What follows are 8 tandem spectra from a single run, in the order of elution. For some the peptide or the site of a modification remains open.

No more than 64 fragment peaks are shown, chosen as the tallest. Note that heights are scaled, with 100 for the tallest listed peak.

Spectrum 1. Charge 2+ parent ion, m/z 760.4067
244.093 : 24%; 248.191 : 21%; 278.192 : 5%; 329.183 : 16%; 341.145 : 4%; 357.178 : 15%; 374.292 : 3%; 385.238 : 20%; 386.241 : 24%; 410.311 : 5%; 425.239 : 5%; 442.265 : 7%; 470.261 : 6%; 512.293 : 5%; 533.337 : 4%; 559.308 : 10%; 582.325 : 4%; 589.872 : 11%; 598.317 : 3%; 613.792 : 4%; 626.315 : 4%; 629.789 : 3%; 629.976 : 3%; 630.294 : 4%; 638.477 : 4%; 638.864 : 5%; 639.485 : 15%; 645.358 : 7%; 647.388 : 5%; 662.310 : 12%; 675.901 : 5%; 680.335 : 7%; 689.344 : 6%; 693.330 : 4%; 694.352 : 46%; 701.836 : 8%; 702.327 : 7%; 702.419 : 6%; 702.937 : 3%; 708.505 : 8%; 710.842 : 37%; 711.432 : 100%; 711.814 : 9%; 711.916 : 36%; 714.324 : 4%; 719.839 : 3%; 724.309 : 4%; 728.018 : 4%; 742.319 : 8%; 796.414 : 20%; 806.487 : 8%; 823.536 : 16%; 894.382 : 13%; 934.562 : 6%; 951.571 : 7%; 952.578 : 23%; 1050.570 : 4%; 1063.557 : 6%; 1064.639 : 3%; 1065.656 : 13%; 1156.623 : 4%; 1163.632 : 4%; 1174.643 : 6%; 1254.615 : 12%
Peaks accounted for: 248.19 = y2 +PK[+4.0251]; 410.31 = y3 +R[+6.0201]; 639.49 = y5 +PK[+4.0251]; 806.49 = y6 +S[+79.9663]; 1163.63 = y9 +LED; 582.33 = y9++; 638.86 = y10++ +L; 244.09 = b3 +AGD; 357.18 = b4 +L; 470.26 = b5 +L; 714.32 = b7 +ED; 708.51 = y6-H3PO4; 823.54 = y7-H3PO4; 952.58 = y8-H3PO4; 1065.66 = y9-H3PO4; 533.34 = y9-H3PO4++; 589.87 = y10-H3PO4++; 647.39 = y11-H3PO4++; 675.90 = y12-H3PO4++; 1174.64 = b11-H3PO4; 1254.62 = b11-H2O; 329.18 = a4; 442.27 = a5
Matches:
1. AGDLLEDS[+79.9663]PK[+4.0251]R[+6.0201]PK[+4.0251] (0.99)
Mass error: -0.1 ppm
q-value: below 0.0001
Source protein: Hepatoma-derived growth factor (HDGF, P51858)

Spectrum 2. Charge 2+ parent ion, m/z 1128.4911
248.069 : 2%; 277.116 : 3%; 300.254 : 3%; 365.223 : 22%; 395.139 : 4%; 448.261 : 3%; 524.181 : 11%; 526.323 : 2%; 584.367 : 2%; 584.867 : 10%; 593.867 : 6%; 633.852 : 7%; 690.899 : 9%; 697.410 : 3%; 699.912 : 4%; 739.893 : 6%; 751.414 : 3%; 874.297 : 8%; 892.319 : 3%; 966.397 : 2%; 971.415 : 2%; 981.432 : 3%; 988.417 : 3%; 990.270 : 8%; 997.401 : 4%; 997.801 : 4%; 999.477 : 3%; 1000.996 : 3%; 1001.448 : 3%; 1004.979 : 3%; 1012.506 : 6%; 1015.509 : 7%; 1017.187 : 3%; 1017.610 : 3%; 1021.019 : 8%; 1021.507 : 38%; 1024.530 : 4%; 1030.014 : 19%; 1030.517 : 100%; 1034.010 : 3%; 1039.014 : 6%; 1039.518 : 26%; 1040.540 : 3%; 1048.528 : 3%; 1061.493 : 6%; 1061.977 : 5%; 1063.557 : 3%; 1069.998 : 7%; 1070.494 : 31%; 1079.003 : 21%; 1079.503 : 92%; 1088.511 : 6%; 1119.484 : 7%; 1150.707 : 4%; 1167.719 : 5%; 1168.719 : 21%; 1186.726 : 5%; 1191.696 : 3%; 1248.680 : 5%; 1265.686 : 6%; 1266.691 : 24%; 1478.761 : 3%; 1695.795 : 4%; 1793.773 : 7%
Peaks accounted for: 365.22 = y3 +PSR[+6.0201]; 1266.69 = y10; 633.85 = y10++; 1478.76 = y12 +PD; 739.89 = y12++; 248.07 = b2 +SC[+57.0215]; 395.14 = b3 +F; 524.18 = b4 +E; 448.26 = y4-H3PO4; 697.41 = y6-H3PO4; 1168.72 = y10-H3PO4; 1248.68 = y10-H2O; 584.87 = y10-H3PO4++; 690.90 = y12-H3PO4++; 892.32 = b8-H3PO4; 1793.77 = b15-H3PO4; 1079.50 = parent-H3PO4++; 1119.48 = parent-H2O++
Matches:
1. SC[+57.0215]FESS[+79.9663]PDPELK[+4.0251]SR[+6.0201]T[+79.9663]PSR[+6.0201] (0.75)
2. SC[+57.0215]FES[+79.9663]SPDPELK[+4.0251]SR[+6.0201]T[+79.9663]PSR[+6.0201] (0.10)
3. SC[+57.0215]FESS[+79.9663]PDPELK[+4.0251]S[+79.9663]R[+6.0201]TPSR[+6.0201] (0.05)
The site of the modification is ambiguous.
Source protein: Serine/arginine repetitive matrix protein 2 (SRRM2, Q9UQ35)

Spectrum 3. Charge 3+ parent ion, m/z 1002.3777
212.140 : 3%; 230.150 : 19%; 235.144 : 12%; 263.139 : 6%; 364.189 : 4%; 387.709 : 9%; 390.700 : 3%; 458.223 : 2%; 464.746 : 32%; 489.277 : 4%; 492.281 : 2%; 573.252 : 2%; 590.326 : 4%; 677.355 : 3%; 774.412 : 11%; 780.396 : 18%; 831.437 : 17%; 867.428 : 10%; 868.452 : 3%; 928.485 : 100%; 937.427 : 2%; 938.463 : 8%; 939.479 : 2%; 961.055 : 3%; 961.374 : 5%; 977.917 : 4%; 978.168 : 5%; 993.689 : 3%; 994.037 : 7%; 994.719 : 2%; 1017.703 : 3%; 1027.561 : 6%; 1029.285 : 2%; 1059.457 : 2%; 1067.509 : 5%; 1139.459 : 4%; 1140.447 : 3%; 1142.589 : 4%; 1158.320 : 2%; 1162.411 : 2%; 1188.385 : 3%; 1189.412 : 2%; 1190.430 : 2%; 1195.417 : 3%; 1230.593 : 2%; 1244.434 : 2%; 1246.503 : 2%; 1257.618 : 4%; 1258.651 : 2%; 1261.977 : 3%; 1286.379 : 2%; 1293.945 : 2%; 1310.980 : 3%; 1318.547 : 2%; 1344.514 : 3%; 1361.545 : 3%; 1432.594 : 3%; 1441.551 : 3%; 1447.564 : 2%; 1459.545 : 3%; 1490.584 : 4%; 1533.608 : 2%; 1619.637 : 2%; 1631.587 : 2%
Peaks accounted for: 780.40 = y7; 390.70 = y7++; 867.43 = y8 +S; 938.46 = y9 +A; 1067.51 = y10 +E; 1029.29 = b8; 1158.32 = b9 +E; 1286.38 = b10 +Q; 1246.50 = y23-H2O++
Matches:
1. HDY[+79.9663]DDSSEEQSAEDSYEASPGSETQR[+6.0201] (0.70)
2. HDYDDS[+79.9663]SEEQSAEDSYEASPGSETQR[+6.0201] (0.10)
3. HDYDDSS[+79.9663]EEQSAEDSYEASPGSETQR[+6.0201] (0.10)
The site of the modification is ambiguous.
Source protein: RNA-binding protein 10 (RBM10, P98175)

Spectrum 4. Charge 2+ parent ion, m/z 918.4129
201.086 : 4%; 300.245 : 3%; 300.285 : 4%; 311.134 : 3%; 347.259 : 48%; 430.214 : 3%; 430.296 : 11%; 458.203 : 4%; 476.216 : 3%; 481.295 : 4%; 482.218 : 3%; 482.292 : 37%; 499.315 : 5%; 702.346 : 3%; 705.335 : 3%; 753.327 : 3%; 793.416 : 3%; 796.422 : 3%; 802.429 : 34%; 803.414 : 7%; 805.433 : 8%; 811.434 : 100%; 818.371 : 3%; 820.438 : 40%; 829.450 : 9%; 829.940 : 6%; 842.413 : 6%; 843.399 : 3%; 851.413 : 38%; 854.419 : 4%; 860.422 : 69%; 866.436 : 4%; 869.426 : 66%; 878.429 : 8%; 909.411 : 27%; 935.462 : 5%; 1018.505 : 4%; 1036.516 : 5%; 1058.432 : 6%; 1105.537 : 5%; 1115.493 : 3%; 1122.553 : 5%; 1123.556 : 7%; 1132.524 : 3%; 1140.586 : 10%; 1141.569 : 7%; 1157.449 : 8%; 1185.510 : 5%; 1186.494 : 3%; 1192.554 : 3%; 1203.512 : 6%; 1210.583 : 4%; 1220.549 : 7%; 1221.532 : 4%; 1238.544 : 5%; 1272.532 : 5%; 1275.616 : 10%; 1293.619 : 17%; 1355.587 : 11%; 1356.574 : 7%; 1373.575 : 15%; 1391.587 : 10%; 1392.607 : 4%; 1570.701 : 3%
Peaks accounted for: 347.26 = y3 +PVK[+4.0251]; 702.35 = y6 +SST[+79.9663]; 1132.52 = y9 +R[+6.0201]S[+79.9663]T; 818.37 = y14++; 201.09 = b2 +EA; 476.22 = b5 +AGF; 866.44 = b8 +LDR[+6.0201]; 1221.53 = b11 +S[+79.9663]TS; 430.30 = y4-H3PO4; 1115.49 = y9-NH3; 311.13 = b4-H2O; 458.20 = b5-H2O; 935.46 = b9-H3PO4; 1036.52 = b10-H3PO4; 1123.56 = b11-H3PO4; 1203.51 = b11-H2O; 1210.58 = b12-H3PO4; 1391.59 = b13-H3PO4; 869.43 = parent-H3PO4++; 909.41 = parent-H2O++
Matches:
1. EAAGFLDR[+6.0201]S[+79.9663]TSST[+79.9663]PVK[+4.0251] (0.60)
2. EAAGFLDR[+6.0201]STSS[+79.9663]T[+79.9663]PVK[+4.0251] (0.15)
3. EAAGFLDR[+6.0201]ST[+79.9663]SST[+79.9663]PVK[+4.0251] (0.15)
4. EAAGFLDR[+6.0201]STS[+79.9663]ST[+79.9663]PVK[+4.0251] (0.10)
The site of the modification is ambiguous.
Source protein: Cysteine-rich protein 2-binding protein (KAT14, Q9H8E8)

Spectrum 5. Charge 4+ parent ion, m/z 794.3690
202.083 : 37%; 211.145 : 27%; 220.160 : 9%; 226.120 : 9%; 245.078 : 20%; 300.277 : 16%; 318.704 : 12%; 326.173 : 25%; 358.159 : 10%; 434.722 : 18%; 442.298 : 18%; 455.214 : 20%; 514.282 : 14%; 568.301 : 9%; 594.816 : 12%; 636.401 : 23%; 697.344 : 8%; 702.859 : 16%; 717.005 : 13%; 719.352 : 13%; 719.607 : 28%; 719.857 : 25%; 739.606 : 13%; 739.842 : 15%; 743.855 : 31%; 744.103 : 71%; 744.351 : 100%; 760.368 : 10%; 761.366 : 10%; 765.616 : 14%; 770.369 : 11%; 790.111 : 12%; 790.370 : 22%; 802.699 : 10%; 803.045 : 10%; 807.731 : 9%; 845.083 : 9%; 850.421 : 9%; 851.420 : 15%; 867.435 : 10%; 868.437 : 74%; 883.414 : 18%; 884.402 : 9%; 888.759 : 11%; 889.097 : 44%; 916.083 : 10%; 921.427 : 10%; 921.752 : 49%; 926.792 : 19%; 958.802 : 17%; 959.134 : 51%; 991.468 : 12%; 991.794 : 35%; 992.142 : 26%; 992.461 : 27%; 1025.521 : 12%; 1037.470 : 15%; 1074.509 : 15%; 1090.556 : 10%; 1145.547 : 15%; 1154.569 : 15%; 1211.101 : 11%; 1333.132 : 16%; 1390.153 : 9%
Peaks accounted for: 514.28 = y4; 868.44 = y7 +PQE; 434.72 = y7++; 594.82 = y10++ +TSK[+4.0251]; 702.86 = y12++ +SE; 760.37 = y13++ +D; 1074.51 = y18++; 802.70 = y20+++ +EE; 883.41 = y22+++ +EL; 921.75 = y23+++ +D; 991.79 = y25+++ +PL; 744.10 = y25++++; 202.08 = b2 +NS; 850.42 = y7-H2O; 851.42 = y7-NH3; 1037.47 = y17-NH3++; 1025.52 = y18-H3PO4++; 1154.57 = y20-H3PO4++; 1211.10 = y21-H3PO4++; 1333.13 = y23-H3PO4++; 790.11 = parent-NH3++++; 326.17 = int. PLD; 358.16 = int. LDE; 455.21 = int. PLDE; 568.30 = int. PLDEL; 697.34 = int. PLDELE; 744.35 = y25++++ M+1
Matches:
1. NSPLDELEEGEIR[+6.0201]S[+79.9663]DSETSK[+4.0251]PQESFEK[+4.0251] (0.85)
2. something else (0.15)
Mass error: -0.1 ppm
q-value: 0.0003
Source protein: CASP8-associated protein 2 (CASP8AP2, Q9UKL3)

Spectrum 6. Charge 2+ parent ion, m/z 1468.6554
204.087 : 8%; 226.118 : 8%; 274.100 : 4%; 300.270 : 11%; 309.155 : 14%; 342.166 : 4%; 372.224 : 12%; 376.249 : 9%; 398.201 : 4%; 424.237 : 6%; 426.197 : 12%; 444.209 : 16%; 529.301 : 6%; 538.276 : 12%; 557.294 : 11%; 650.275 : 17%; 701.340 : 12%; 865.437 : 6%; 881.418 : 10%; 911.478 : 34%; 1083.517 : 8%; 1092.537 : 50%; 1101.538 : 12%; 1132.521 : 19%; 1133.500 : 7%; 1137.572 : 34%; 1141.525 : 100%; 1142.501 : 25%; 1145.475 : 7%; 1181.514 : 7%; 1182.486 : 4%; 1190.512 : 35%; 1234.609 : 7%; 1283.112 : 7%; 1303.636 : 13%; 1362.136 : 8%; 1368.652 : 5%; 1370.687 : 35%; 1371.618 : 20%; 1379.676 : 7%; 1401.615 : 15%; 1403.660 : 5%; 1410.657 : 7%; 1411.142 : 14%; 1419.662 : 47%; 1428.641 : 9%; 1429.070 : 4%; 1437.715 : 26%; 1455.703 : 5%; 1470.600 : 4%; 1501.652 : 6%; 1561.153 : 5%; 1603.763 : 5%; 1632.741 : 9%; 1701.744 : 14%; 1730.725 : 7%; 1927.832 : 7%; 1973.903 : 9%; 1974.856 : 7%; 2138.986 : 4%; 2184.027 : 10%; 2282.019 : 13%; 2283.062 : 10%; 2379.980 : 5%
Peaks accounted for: 424.24 = y4; 538.28 = y5 +N; 701.34 = y6 +Y; 911.48 = y8 +PI; 1137.57 = y10 +PE; 1401.62 = y12 +PS[+79.9663]; 1730.73 = y14 +R[+6.0201]S[+79.9663]; 2379.98 = y20; 1190.51 = y20++; 274.10 = b3 +TGD; 444.21 = b5 +LG; 557.29 = b6 +I; 865.44 = b9 +PPN; 1632.74 = b15; 1303.64 = y12-H3PO4; 1973.90 = y17-H3PO4; 2282.02 = y20-H3PO4; 1141.53 = y20-H3PO4++; 1181.51 = y20-H2O++; 1283.11 = y23-H3PO4++; 426.20 = b5-H2O; 1437.72 = b14-H3PO4; 1701.74 = b16-H3PO4; 1927.83 = b18-H3PO4; 529.30 = a6; 1419.66 = parent-H3PO4++; 309.16 = int. PPN; 650.28 = int. PPNPED
Matches:
1. TGDLGIPPNPEDR[+6.0201]S[+79.9663]PS[+79.9663]PEPIYNSEGK[+4.0251] (0.90)
Mass error: +1.3 ppm
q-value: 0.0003
Source protein: Splicing factor 1 (SF1, Q15637)

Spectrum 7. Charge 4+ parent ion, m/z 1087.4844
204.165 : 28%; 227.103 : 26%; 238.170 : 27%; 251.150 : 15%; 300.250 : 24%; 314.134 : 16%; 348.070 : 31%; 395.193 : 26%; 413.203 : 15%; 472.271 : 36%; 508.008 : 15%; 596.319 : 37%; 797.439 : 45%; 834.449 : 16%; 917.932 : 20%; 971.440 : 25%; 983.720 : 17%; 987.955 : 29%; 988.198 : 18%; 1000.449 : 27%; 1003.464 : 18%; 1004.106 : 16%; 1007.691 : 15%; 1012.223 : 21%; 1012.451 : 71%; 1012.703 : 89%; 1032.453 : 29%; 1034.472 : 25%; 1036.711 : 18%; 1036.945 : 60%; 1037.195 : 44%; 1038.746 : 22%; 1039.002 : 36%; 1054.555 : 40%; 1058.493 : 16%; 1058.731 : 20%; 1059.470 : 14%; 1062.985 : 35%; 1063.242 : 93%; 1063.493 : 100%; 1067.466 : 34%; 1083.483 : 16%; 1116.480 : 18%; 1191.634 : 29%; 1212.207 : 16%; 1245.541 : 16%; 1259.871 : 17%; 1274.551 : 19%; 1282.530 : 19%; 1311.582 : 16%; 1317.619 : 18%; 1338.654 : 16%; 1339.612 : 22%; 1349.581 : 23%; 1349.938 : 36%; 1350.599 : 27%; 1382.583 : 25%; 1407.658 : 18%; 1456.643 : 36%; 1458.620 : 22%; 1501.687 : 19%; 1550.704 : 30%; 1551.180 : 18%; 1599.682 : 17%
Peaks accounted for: none
Matches: none found

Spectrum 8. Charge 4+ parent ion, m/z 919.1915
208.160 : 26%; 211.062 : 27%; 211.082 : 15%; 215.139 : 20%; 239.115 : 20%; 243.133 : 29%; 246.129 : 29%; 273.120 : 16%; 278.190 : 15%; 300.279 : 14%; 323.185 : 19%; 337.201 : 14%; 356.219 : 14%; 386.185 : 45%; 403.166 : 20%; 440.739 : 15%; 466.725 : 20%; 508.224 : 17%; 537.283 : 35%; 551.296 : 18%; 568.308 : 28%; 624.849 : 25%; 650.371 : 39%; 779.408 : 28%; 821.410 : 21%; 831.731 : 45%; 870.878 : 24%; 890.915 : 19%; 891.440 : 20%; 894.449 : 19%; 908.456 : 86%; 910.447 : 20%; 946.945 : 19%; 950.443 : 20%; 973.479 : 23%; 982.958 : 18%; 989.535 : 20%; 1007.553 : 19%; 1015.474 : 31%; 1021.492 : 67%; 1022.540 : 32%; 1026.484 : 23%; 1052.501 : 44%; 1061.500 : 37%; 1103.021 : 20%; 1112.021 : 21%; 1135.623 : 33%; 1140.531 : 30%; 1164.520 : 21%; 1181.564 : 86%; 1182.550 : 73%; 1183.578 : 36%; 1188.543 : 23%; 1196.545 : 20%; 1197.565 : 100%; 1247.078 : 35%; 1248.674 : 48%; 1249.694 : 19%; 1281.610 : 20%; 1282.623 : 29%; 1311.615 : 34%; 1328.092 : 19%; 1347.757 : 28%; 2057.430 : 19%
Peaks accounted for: 208.16 = y2 +GK[+4.0251]; 323.19 = y3 +D; 537.28 = y5 +DV; 650.37 = y6 +I; 779.41 = y7 +E; 908.46 = y8 +E; 1181.56 = y10 +C[+57.0215]I; 891.44 = y17++; 821.41 = b7; 950.44 = b8 +E; 1021.49 = b9 +A; 946.95 = b18++; 1061.50 = b21++ +ASA; 1112.02 = b22++ +T; 1140.53 = b23++ +G; 1197.57 = b24++ +N; 1247.08 = b25++ +V; 831.73 = b25+++; 1164.52 = y10-NH3; 466.73 = b8-H2O++; 973.48 = b19-H2O++; 1052.50 = b21-H2O++; 1103.02 = b22-H2O++; 1188.54 = b24-H2O++; 215.14 = int. IE-CO; 243.13 = int. IE; 273.12 = int. TGN; 403.17 = int. C[+57.0215]IE
Matches:
1. R[+6.0201]VDVEESEASSSVSISHSASATGNVC[+57.0215]IEEIDVDGK[+4.0251] (0.90)
Mass error: +1.7 ppm
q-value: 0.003
Source protein: Lamin-B1 (LMNB1, P20700)

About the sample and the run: The sample under study is from Homo sapiens. Recorded for this sample: strain: Jurkat (CD22BBz CAR clone) co-incubated with NALM6; material: cells; time: 15 min co-incubation; extract: phosphopeptides (TiO2 and Fe-NTA enrichment); fraction: high pH fraction 5. Proteins were cut into peptides with trypsin. Instrument: Q Exactive HF-X; fragmentation: HCD.